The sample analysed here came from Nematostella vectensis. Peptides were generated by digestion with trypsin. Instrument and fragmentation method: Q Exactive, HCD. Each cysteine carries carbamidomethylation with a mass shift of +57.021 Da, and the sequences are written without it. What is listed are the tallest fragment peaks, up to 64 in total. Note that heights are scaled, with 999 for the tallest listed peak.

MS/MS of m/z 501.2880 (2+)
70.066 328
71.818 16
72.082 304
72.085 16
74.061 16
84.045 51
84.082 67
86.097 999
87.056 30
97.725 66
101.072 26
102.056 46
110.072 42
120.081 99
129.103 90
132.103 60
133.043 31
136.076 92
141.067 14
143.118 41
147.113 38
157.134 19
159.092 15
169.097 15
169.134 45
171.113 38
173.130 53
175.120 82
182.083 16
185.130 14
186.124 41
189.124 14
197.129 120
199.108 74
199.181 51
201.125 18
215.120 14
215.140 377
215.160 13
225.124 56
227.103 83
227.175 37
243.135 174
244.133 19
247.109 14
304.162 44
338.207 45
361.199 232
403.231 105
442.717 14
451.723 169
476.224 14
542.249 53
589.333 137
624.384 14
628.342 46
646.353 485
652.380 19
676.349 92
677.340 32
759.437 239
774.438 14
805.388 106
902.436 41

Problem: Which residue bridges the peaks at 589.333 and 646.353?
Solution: Observed difference: 57.020. Matching residue: glycine (G). Residue mass: 57.021.

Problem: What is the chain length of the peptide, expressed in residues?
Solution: Number of residues: 9.

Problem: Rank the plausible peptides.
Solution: ELLGSVVER, probability 0.99

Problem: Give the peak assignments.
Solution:
m/z 72.082: V immonium
m/z 84.045: E-H2O immonium
m/z 86.097: L/I immonium
m/z 102.056: a1
m/z 143.118: LG-CO internal
m/z 171.113: LG internal
m/z 175.120: y1
m/z 199.181: LL-CO internal
m/z 215.140: a2
m/z 225.124: b2-H2O
m/z 227.175: LL internal
m/z 243.135: b2
m/z 304.162: y2
m/z 338.207: b3-H2O
m/z 403.231: y3
m/z 589.333: y5
m/z 628.342: y6-H2O
m/z 646.353: y6
m/z 759.437: y7

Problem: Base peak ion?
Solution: m/z 86.097 corresponds to L/I immonium, i.e. the immonium ion of leucine or isoleucine.

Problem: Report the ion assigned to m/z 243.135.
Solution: Peak at m/z 243.135, assigned b2: the first 2 residues (EL), charge 1+.

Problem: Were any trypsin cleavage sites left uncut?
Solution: None.